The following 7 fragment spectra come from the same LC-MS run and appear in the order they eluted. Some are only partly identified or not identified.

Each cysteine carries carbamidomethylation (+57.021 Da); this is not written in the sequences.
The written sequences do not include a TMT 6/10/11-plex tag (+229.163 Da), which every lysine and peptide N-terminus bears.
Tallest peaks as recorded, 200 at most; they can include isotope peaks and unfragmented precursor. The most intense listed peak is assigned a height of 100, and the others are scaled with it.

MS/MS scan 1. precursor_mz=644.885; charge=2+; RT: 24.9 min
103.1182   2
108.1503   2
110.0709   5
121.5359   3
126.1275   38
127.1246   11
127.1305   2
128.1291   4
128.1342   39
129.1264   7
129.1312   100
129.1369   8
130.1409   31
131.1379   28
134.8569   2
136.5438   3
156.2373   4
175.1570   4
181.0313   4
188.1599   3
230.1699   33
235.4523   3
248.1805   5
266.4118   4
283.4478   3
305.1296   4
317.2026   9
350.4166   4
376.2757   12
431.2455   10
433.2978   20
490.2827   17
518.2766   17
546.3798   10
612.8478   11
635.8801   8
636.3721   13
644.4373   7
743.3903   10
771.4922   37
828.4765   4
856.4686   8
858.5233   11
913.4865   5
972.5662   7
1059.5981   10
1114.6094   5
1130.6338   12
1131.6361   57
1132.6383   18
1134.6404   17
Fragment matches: 376.28 (y1 +K); 433.30 (y2 +G); 546.38 (y3 +L); 771.49 (y5 +PQ); 858.52 (y6 +S); 972.57 (y7 +N); 317.20 (b1 +S); 431.25 (b2 +N); 518.28 (b3 +S); 743.39 (b5 +PQ); 856.47 (b6 +L); 913.49 (b7 +G); 490.28 (a3); 828.48 (a6); 635.88 (precursor-H2O^2); 636.37 (precursor-NH3^2); 230.17 (whole tag); 126.13 (tag reporter); 127.12 (tag reporter); 127.13 (tag reporter); 128.13 (tag reporter); 128.13 (tag reporter); 129.13 (tag reporter); 129.13 (tag reporter); 129.14 (tag reporter); 130.14 (tag reporter); 131.14 (tag reporter)
Peptide call: SNSPQLGK, 99%
Modifications: only the fixed ones
Chemical formula: C50[13C]8H99N13[15N]2O17
Matched intensity: 72%
Bonds covered: 6 of 7

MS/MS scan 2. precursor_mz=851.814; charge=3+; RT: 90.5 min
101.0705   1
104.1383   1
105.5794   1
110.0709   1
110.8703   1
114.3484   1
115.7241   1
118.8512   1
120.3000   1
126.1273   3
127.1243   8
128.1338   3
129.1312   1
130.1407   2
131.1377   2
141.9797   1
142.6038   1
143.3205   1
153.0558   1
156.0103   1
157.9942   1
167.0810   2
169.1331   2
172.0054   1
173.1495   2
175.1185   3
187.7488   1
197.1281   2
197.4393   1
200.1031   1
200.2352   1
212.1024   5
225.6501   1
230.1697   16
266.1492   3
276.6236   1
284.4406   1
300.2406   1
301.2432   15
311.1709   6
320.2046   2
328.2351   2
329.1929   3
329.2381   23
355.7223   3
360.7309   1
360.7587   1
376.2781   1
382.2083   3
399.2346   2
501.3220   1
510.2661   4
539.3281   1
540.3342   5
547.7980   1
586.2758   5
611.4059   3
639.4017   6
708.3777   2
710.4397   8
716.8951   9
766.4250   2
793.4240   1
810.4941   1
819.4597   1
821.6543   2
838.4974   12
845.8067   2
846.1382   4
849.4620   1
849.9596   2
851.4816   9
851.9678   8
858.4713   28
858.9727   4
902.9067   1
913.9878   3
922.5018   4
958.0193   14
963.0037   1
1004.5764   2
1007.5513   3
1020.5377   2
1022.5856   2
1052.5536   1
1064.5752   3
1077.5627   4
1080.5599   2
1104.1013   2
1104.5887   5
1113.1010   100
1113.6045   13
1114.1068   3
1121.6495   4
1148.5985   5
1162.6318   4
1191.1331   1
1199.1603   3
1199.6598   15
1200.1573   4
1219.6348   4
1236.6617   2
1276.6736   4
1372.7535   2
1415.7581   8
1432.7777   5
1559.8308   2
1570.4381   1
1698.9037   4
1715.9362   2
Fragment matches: 175.12 (y1 +R); 329.19 (y3 +PG); 586.28 (y5 +PC); 547.80 (y10^2); 1236.66 (y12 +AA); 1432.78 (y14 +PV); 716.90 (y14^2); 766.43 (y15^2 +V); 1715.94 (y17 +PS); 858.47 (y17^2); 922.50 (y18^2 +Q); 958.02 (y19^2 +A); 1007.55 (y20^2 +V); 1064.58 (y21^2 +N); 1113.10 (y22^2 +P); 329.24 (b1 +V); 540.33 (b3 +PN); 639.40 (b4 +V); 710.44 (b5 +A); 838.50 (b6 +Q); 1022.59 (b8 +PS); 1121.65 (b9 +V); 1020.54 (y9-NH3); 1077.56 (y10-NH3); 1148.60 (y11-NH3); 1219.63 (y12-NH3); 1415.76 (y14-NH3); 708.38 (y14-NH3^2); 1698.90 (y17-NH3); 849.46 (y17-H2O^2); 849.96 (y17-NH3^2); 913.99 (y18-NH3^2); 1104.59 (y22-NH3^2); 1004.58 (b8-H2O); 301.24 (a1); 611.41 (a4); 845.81 (precursor-H2O^3); 846.14 (precursor-NH3^3); 169.13 (int VP-CO); 197.13 (int VP); 200.10 (int AQ); 212.10 (int PN); 311.17 (int PNV); 382.21 (int PNVA); 510.27 (int PNVAQ); 101.07 (imm(Q)); 230.17 (whole tag); 126.13 (tag reporter); 127.12 (tag reporter); 128.13 (tag reporter); 129.13 (tag reporter); 130.14 (tag reporter); 131.14 (tag reporter); 858.97 (y17^2+i); 1113.60 (y22^2+i); 1114.11 (y22^2+2i)
Peptide call: VPNVAQPSVPVAAGPVVRPCPGR, 99%
Modifications: only the fixed ones
Chemical formula: C110[13C]4H190N33[15N]O30S
Matched intensity: 79%
Bonds covered: 13 of 22

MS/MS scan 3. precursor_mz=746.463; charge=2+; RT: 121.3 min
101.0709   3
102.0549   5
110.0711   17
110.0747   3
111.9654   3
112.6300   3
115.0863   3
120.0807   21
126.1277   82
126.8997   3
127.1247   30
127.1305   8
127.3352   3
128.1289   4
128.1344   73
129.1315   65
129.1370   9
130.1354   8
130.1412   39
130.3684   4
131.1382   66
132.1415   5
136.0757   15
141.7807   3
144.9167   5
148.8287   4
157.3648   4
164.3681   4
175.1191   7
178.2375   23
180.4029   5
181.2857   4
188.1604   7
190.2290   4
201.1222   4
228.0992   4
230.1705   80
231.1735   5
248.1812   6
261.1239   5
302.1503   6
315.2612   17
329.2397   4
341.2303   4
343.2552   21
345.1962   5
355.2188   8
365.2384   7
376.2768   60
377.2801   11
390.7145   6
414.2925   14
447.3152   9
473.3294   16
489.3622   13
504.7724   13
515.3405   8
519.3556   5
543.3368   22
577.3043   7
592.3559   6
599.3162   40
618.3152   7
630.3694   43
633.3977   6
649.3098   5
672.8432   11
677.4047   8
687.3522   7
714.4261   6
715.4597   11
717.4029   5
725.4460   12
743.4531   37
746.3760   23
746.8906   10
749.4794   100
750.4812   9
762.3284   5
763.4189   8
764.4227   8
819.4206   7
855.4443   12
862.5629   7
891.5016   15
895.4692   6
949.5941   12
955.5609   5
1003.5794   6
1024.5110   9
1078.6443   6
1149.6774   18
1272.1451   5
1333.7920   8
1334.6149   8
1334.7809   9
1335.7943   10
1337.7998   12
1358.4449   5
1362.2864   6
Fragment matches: 376.28 (y1 +K); 489.36 (y2 +L); 749.48 (y4 +PY); 862.56 (y5 +I); 949.59 (y6 +S); 1078.64 (y7 +E); 1149.68 (y8 +A); 343.26 (b1 +I); 414.29 (b2 +A); 543.34 (b3 +E); 630.37 (b4 +S); 743.45 (b5 +I); 1003.58 (b7 +PY); 725.45 (b5-H2O); 315.26 (a1); 515.34 (a3); 715.46 (a5); 201.12 (int SI); 261.12 (int PY); 102.05 (imm(E)); 136.08 (imm(Y)); 230.17 (whole tag); 126.13 (tag reporter); 127.12 (tag reporter); 127.13 (tag reporter); 128.13 (tag reporter); 128.13 (tag reporter); 129.13 (tag reporter); 129.14 (tag reporter); 130.14 (tag reporter); 130.14 (tag reporter); 131.14 (tag reporter); 132.14 (tag reporter+i); 231.17 (whole tag+i); 377.28 (y1+i); 750.48 (y4+i)
Peptide call: IAESIPYLK, 99%
Modifications: only the fixed ones
Chemical formula: C65[13C]8H120N12[15N]2O18
Matched intensity: 65%
Bonds covered: 7 of 8

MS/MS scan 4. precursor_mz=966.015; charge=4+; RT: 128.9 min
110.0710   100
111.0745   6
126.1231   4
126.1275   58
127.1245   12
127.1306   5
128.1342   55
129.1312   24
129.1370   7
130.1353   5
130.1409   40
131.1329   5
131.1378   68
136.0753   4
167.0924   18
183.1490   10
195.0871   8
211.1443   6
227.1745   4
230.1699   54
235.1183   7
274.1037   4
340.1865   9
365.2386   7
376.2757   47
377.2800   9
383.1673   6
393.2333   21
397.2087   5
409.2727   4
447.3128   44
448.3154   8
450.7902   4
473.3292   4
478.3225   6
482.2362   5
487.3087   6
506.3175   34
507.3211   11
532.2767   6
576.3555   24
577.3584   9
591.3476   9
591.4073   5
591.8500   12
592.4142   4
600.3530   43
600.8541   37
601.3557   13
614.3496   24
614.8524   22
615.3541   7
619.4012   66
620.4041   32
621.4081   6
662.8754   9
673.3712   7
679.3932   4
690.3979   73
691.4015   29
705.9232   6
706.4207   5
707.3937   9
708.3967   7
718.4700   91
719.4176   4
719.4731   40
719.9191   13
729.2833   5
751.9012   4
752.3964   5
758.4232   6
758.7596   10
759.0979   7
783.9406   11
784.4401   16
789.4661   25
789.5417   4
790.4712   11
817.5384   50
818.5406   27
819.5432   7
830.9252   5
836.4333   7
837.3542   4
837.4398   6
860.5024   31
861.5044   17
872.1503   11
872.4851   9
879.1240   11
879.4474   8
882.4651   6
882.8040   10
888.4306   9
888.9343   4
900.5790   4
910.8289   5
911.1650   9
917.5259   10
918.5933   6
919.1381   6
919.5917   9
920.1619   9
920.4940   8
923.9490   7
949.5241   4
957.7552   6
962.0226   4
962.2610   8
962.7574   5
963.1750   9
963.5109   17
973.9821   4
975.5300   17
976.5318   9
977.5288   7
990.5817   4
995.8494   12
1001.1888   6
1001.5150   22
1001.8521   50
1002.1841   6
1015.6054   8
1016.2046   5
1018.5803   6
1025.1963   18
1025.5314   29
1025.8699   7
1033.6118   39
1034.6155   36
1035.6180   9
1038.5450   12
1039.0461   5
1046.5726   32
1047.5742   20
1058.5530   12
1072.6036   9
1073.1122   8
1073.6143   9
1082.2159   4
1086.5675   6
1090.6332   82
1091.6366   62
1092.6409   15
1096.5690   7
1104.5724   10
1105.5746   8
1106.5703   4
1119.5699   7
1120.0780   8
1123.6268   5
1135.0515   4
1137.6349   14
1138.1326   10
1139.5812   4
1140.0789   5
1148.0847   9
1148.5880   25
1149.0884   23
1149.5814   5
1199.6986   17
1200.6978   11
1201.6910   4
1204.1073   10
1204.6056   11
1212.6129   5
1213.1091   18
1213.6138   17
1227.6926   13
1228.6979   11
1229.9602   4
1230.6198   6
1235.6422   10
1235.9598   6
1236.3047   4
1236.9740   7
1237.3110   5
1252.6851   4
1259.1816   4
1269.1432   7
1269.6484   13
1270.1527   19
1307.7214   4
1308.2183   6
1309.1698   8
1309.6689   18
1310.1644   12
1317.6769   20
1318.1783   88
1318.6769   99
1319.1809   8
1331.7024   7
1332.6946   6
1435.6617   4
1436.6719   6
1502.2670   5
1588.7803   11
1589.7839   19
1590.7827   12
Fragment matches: 376.28 (y1 +K); 447.31 (y2 +A); 576.36 (y3 +E); 690.40 (y4 +N); 789.47 (y5 +V); 860.50 (y6 +A); 975.53 (y7 +D); 1104.57 (y8 +E); 1331.70 (y11 +GGL); 1588.78 (y13 +PC); 1119.57 (y16^2 +YKE); 1148.08 (y17^2 +G); 1212.61 (y18^2 +E); 1269.14 (y19^2 +L); 1317.68 (y20^2 +P); 393.23 (b1 +Y); 506.32 (b2 +L); 619.40 (b3 +I); 718.47 (b4 +V); 817.54 (b5 +V); 918.59 (b6 +T); 1033.61 (b7 +D); 1090.63 (b8 +G); 1227.69 (b9 +H); 614.35 (b9^2); 662.88 (b10^2 +P); 719.42 (b11^2 +L); 783.94 (b12^2 +E); 1072.60 (b15^2 +GYK); 758.42 (b16^3 +E); 1001.19 (b23^3); 673.37 (y4-NH3); 1086.57 (y8-H2O); 1139.58 (y17-NH3^2); 1309.17 (y20-NH3^2); 900.58 (b6-H2O); 1015.61 (b7-H2O); 365.24 (a1); 478.32 (a2); 591.41 (a3); 789.54 (a5); 1199.70 (a9); 167.09 (int GH-CO); 183.15 (int PL-CO); 195.09 (int GH); 211.14 (int PL); 227.17 (int LI); 235.12 (int HP); 274.10 (int TDG); 340.19 (int PLE); 397.21 (int PLEG); 487.31 (int KE); 707.39 (int EGYK); 917.53 (int PLEGYK); 110.07 (imm(H)); 136.08 (imm(Y)); 230.17 (whole tag); 126.12 (tag reporter); 126.13 (tag reporter); 127.12 (tag reporter); 127.13 (tag reporter); 128.13 (tag reporter); 129.13 (tag reporter); 129.14 (tag reporter); 130.14 (tag reporter); 130.14 (tag reporter); 131.13 (tag reporter); 131.14 (tag reporter); 111.07 (imm(H)+i); 377.28 (y1+i); 448.32 (y2+i); 507.32 (b2+i); 577.36 (y3+i); 592.41 (a3+i); 614.85 (b9^2+i); 615.35 (b9^2+2i); 620.40 (b3+i); 621.41 (b3+2i); 691.40 (y4+i); 708.40 (int EGYK+i); 719.47 (b4+i); 758.76 (b16^3+i); 759.10 (b16^3+2i); 784.44 (b12^2+i); 790.47 (y5+i); 818.54 (b5+i); 819.54 (b5+2i); 861.50 (y6+i); 976.53 (y7+i); 977.53 (y7+2i); 1034.62 (b7+i); 1035.62 (b7+2i); 1073.11 (b15^2+i); 1073.61 (b15^2+2i); 1091.64 (b8+i); 1092.64 (b8+2i); 1105.57 (y8+i); 1106.57 (y8+2i); 1120.08 (y16^2+i); 1140.08 (y17-NH3^2+i); 1200.70 (a9+i); 1201.69 (a9+2i); 1228.70 (b9+i); 1269.65 (y19^2+i); 1270.15 (y19^2+2i); 1309.67 (y20-NH3^2+i); 1310.16 (y20-NH3^2+2i); 1332.69 (y11+i); 1589.78 (y13+i); 1590.78 (y13+2i)
Peptide call: YLIVVTDGHPLEGYKEPCGGLEDAVNEAK, 99%
Modifications: only the fixed ones
Chemical formula: C164[13C]12H277N38[15N]3O53S
Matched intensity: 66%
Bonds covered: 24 of 28

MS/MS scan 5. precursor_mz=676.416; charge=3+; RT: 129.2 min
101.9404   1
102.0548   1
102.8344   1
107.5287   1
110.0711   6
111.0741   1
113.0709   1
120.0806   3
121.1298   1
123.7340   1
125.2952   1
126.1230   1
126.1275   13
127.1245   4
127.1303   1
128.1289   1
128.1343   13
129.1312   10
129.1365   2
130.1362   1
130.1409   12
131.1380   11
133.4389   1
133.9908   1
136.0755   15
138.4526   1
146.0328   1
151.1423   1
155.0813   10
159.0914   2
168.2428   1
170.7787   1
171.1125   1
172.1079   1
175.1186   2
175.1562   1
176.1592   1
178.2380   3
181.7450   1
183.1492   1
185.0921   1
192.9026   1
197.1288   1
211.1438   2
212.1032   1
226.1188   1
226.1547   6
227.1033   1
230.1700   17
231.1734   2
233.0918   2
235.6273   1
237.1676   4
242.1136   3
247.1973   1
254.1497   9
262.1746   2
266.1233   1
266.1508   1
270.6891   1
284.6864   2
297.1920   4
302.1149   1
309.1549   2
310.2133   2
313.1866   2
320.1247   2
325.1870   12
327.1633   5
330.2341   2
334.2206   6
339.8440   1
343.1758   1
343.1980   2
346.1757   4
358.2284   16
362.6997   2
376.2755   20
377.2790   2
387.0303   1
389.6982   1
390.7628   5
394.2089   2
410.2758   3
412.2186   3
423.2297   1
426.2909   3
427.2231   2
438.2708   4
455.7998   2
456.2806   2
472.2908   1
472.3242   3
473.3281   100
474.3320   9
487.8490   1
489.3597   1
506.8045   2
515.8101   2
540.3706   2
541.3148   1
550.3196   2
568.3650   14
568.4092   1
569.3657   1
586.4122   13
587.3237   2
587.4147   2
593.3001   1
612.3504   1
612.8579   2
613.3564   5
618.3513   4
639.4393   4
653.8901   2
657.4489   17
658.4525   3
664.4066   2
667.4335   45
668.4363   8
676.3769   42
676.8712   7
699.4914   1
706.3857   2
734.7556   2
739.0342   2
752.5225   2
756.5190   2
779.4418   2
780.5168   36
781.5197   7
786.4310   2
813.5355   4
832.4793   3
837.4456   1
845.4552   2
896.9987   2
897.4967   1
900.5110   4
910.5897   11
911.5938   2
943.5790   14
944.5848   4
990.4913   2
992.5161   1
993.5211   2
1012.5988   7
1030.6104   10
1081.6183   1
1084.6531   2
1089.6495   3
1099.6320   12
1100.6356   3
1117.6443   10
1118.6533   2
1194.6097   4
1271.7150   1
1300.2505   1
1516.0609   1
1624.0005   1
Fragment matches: 376.28 (y1 +K); 473.33 (y2 +P); 237.17 (y2^2); 586.41 (y3 +L); 657.45 (y4 +A); 756.52 (y5 +V); 813.54 (y6 +G); 910.59 (y7 +P); 455.80 (y7^2); 1084.65 (y9 +SS); 358.23 (b1 +Q); 568.37 (b3 +PL); 667.43 (b4 +V); 780.52 (b5 +I); 943.58 (b6 +Y); 1030.61 (b7 +S); 1117.64 (b8 +S); 1271.72 (b10 +PG); 639.44 (y4-H2O); 1012.60 (b7-H2O); 1099.63 (b8-H2O); 330.23 (a1); 540.37 (a3); 752.52 (a5); 1089.65 (a8); 155.08 (int PG); 171.11 (int VA); 183.15 (int PL-CO); 185.09 (int SP); 211.14 (int PL); 242.11 (int SPG); 254.15 (int PGV); 310.21 (int PLV); 325.19 (int PGVA); 438.27 (int PGVAL); 136.08 (imm(Y)); 230.17 (whole tag); 126.12 (tag reporter); 126.13 (tag reporter); 127.12 (tag reporter); 127.13 (tag reporter); 128.13 (tag reporter); 128.13 (tag reporter); 129.13 (tag reporter); 129.14 (tag reporter); 130.14 (tag reporter); 130.14 (tag reporter); 131.14 (tag reporter); 231.17 (whole tag+i); 377.28 (y1+i); 474.33 (y2+i); 569.37 (b3+i); 587.41 (y3+i); 658.45 (y4+i); 668.44 (b4+i); 781.52 (b5+i); 911.59 (y7+i); 944.58 (b6+i); 1100.64 (b8-H2O+i); 1118.65 (b8+i)
Peptide call: QPLVIYSSPGVALPK, 99%
Modifications: only the fixed ones
Chemical formula: C90[13C]8H161N19[15N]2O24
Matched intensity: 70%
Bonds covered: 13 of 14

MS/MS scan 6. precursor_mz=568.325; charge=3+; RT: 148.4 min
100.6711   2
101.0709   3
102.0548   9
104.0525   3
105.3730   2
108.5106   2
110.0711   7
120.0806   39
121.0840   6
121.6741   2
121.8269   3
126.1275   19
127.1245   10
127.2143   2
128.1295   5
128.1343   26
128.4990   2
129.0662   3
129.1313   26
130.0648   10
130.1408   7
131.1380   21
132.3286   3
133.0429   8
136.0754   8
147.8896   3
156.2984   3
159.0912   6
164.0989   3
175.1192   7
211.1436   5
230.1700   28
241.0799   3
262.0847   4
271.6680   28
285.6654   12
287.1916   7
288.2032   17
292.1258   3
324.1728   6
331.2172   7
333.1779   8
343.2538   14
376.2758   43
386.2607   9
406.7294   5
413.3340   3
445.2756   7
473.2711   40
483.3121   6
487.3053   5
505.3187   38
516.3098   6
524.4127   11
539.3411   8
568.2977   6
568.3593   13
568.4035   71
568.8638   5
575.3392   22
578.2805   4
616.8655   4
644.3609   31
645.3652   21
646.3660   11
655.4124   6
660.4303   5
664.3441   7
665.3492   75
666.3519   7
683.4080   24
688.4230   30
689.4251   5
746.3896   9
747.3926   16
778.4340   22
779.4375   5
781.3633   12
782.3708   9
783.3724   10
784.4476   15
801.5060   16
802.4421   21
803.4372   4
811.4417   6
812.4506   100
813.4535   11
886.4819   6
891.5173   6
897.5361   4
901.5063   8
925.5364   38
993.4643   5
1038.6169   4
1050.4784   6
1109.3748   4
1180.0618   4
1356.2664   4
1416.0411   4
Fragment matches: 376.28 (y1 +K); 505.32 (y2 +E); 665.35 (y3 +C); 333.18 (y3^2); 778.43 (y4 +L); 891.52 (y5 +L); 287.19 (b1 +G); 473.27 (b2 +W); 683.41 (b4 +PL); 812.45 (b5 +E); 925.54 (b6 +L); 1038.62 (b7 +L); 487.31 (y2-H2O); 324.17 (y3-H2O^2); 445.28 (a2); 655.41 (a4); 897.54 (a6); 211.14 (int PL); 102.05 (imm(E)); 133.04 (imm(C(cam))); 159.09 (imm(W)); 230.17 (whole tag); 126.13 (tag reporter); 127.12 (tag reporter); 128.13 (tag reporter); 128.13 (tag reporter); 129.13 (tag reporter); 130.14 (tag reporter); 131.14 (tag reporter); 666.35 (y3+i); 779.44 (y4+i); 813.45 (b5+i)
Peptide call: GWPLELLCEK, 80%; GWPLELICEK, 15%
The I/L forms fit the peaks equally well.

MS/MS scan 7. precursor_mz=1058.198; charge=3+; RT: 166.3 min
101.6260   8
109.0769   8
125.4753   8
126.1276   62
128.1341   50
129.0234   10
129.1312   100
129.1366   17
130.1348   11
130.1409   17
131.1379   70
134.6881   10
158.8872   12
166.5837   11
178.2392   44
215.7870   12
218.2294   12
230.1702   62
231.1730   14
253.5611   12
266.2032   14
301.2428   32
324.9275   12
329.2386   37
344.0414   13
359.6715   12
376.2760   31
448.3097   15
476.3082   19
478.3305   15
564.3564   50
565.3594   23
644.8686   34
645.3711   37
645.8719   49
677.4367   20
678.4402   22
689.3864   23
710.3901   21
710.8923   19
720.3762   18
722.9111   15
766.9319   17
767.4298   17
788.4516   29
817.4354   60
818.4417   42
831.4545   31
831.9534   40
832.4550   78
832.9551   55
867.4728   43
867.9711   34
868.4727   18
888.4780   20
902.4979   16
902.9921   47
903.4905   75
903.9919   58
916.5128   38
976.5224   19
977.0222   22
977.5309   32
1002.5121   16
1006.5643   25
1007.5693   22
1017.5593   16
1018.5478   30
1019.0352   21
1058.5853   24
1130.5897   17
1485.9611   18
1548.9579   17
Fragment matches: 720.38 (y6); 817.44 (y7 +P); 888.48 (y8 +A); 1002.51 (y9 +N); 1130.59 (y10 +Q); 689.39 (b4); 788.45 (b5 +V); 916.51 (b6 +Q); 230.17 (whole tag); 126.13 (tag reporter); 128.13 (tag reporter); 129.13 (tag reporter); 129.14 (tag reporter); 130.13 (tag reporter); 130.14 (tag reporter); 131.14 (tag reporter); 231.17 (whole tag+i); 818.44 (y7+i)
Peptide call: MQSLVQWGLDSYEYLQNAPPGFFPR, 90%
Modifications: only the fixed ones
Chemical formula: C145[13C]4H215N34[15N]O40S
Matched intensity: 32%
Bonds covered: 8 of 24

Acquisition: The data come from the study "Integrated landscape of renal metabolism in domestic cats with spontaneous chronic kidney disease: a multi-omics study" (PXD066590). Sample: Felis catus. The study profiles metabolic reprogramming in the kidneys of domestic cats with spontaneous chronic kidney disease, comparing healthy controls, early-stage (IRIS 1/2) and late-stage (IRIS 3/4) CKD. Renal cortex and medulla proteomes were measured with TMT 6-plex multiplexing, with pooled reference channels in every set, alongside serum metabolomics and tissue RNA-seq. Sample conditions: material: kidney medulla. The protease used was trypsin. Run on Orbitrap Fusion Lumos.